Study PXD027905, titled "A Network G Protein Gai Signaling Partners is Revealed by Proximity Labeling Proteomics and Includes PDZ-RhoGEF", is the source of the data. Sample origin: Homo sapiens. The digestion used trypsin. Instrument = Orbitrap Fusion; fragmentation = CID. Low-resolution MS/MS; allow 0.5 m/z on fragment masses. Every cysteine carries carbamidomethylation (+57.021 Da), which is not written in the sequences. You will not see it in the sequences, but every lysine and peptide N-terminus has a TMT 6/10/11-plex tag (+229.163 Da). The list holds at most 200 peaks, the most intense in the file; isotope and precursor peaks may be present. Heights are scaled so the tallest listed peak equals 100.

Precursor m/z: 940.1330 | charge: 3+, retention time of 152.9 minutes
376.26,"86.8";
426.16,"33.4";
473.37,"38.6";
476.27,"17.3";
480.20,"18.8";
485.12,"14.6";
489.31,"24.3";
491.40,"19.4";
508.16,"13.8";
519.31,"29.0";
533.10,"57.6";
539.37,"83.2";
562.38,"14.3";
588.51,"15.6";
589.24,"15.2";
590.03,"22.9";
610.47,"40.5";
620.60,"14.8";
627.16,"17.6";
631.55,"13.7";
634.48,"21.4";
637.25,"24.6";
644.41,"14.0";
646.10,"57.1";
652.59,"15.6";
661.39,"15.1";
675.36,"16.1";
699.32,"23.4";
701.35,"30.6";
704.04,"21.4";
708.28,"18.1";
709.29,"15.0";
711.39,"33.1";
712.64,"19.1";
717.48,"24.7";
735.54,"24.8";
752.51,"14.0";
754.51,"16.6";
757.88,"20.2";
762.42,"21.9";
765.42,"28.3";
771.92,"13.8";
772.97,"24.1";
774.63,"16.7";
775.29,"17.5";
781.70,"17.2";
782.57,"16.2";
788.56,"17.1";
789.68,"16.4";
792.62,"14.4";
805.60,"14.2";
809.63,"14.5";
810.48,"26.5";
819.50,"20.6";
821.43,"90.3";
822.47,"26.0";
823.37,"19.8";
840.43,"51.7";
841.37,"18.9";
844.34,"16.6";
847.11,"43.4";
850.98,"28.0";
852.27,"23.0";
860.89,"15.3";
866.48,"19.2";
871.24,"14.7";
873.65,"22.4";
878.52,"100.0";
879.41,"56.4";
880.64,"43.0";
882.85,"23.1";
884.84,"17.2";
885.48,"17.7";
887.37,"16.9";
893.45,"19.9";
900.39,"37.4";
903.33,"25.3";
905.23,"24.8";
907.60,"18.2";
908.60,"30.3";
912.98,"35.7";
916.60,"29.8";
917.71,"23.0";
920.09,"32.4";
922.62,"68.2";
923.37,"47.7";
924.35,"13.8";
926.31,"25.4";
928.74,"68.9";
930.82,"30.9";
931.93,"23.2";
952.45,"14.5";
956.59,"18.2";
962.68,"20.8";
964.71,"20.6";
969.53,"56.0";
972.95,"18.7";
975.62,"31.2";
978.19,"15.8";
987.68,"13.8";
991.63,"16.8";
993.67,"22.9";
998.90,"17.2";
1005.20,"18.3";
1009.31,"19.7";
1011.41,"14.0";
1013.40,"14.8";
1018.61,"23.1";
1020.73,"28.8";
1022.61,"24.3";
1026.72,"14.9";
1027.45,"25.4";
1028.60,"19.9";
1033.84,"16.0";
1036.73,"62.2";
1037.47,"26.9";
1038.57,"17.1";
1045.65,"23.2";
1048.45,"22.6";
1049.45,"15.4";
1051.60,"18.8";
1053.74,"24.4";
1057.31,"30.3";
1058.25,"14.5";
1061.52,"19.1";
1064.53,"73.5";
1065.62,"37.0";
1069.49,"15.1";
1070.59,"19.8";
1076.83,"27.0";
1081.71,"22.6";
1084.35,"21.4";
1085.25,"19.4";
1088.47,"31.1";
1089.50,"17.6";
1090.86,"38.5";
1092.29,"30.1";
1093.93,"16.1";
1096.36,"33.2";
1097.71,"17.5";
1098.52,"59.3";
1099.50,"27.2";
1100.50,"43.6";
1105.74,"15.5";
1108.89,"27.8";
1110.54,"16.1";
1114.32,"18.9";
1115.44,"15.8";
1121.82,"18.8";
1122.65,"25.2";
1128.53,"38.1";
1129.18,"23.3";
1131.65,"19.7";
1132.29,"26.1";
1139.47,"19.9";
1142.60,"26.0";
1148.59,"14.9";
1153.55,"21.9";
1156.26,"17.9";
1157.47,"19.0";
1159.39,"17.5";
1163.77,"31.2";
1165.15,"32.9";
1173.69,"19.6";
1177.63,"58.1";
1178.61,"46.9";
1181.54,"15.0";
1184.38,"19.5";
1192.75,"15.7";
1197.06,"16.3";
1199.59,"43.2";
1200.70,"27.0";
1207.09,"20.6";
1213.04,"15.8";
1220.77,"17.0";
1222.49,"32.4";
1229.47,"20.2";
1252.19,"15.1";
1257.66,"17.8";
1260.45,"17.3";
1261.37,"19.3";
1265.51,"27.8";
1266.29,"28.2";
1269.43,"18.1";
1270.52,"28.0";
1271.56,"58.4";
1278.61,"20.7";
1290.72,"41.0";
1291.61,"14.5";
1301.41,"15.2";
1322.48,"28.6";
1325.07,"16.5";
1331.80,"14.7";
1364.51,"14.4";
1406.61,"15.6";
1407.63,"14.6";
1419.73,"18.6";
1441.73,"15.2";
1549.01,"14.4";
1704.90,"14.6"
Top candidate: MFEAIGWILEEATEEETALHNR
How sure: 0.99
Explained intensity: 23%
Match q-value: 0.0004
Protein: Polyamine-transporting ATPase 13A3 (ATP13A3, Q9H7F0)
Taxon: Homo sapiens
Fragment matches:
| m/z | ion |
|---|---|
| 426.16 | y(3) |
| 539.37 | y(4) |
| 610.47 | y(5) |
| 711.39 | y(6) |
| 840.43 | y(7) |
| 969.53 | y(8) |
| 1098.52 | y(9) |
| 1199.59 | y(10) |
| 1270.52 | y(11) |
| 1156.26 | y(20)^2 |
| 637.25 | b(3) |
| 708.28 | b(4) |
| 878.52 | b(6) |
| 1064.53 | b(7) |
| 1177.63 | b(8) |
| 1290.72 | b(9) |
| 1419.73 | b(10) |
| 810.48 | b(12)^2 |
| 1197.06 | b(19)^2 |
| 952.45 | y(8)-NH3 |
| 1181.54 | y(10)-H2O |
| 821.43 | b(5) or y(14)^2 |
| 841.37 | y(7) M+1 |
| 879.41 | b(6) M+1 |
| 1065.62 | b(7) M+1 |
| 1099.50 | y(9) M+1 |
| 1178.61 | b(8) M+1 |
| 1200.70 | y(10) M+1 |
| 1291.61 | b(9) M+1 |